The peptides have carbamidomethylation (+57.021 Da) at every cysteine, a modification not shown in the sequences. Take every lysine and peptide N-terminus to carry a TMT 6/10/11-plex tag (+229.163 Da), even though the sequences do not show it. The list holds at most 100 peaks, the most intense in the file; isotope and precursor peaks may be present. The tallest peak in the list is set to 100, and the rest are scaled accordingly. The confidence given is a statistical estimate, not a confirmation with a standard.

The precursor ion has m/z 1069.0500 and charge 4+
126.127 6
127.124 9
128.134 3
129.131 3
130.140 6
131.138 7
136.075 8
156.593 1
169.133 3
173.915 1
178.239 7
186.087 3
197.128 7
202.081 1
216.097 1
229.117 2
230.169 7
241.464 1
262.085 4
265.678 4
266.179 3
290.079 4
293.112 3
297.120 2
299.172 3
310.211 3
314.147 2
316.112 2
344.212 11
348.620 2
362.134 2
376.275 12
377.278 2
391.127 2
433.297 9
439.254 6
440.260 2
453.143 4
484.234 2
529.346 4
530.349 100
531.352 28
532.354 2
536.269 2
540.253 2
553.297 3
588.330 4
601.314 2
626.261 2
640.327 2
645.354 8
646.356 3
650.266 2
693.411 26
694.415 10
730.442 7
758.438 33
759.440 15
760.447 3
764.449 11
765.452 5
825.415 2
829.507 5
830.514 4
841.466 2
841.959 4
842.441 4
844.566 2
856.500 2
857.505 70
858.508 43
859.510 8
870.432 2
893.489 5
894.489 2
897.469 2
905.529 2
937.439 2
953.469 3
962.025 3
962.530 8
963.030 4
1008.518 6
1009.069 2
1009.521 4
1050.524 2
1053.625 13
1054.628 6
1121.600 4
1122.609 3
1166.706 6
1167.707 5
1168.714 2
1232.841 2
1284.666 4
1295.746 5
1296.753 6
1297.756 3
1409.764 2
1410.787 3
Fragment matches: tag reporter at 126.127; tag reporter at 127.124; tag reporter at 128.134; tag reporter at 129.131; tag reporter at 130.140; tag reporter at 131.138; imm Y at 136.075; internal VP-CO at 169.133; internal QG at 186.087; internal VP at 197.128; internal NS at 202.081; internal SQ at 216.097; internal LD at 229.117; whole tag at 230.169; internal TC at 262.085; y3(2+) at 265.678; y3(2+)+i at 266.179; internal CE at 290.079; internal YE at 293.112; internal GQL at 299.172; internal LVP at 310.211; internal QGQ at 314.147; internal DEA at 316.112; b1 at 344.212; y1 at 376.275; y1+i at 377.278; internal TCE at 391.127; y2 at 433.297; internal PVLE at 439.254; internal PVLE+i at 440.260; internal CEY at 453.143; y3 at 530.349; y3+i at 531.352; y3+2i at 532.354; internal PVLEN at 553.297; b3 at 588.330; internal PVLENS at 640.327; b4 at 645.354; b4+i at 646.356; y4 at 693.411; y4+i at 694.415; a5 at 730.442; b5 at 758.438; b5+i at 759.440; b5+2i at 760.447; y5 at 764.449; y5+i at 765.452; a6 at 829.507; a6+i at 830.514; b6 at 857.505; b6+i at 858.508; b6+2i at 859.510; y6 at 893.489; y6+i at 894.489; y7 at 1008.518; y7+i at 1009.521; b8 at 1053.625; b8+i at 1054.628; y8 at 1121.600; y8+i at 1122.609; b9 at 1166.706; b9+i at 1167.707; b9+2i at 1168.714; y9 at 1284.666; b10 at 1295.746; b10+i at 1296.753; b10+2i at 1297.756
Call: NPFGLVPVLENSQGQLIYESAITCEYLDEAYPGK
P(correct): 0.99
PTMs: only the fixed ones
Formula: C188[13C]8H300N42[15N]2O60S
Monoisotopic mass: 4272.1706 Da
Error: +0.1 ppm
Bond coverage: 17 of 33
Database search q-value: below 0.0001
Protein match: Glutathione-dependent dehydroascorbate reductase (GSTO1, A0ABI7VZF3)
Taxon: Felis catus
Measured neutral mass: 4272.171 Da
Residues the ladder does not order: P2-F3, P7-V8, N11-E25

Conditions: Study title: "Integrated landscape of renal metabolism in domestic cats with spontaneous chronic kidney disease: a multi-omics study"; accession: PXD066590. Origin (species): Felis catus. Digestion of the proteins employed trypsin. Run on Orbitrap Fusion Lumos.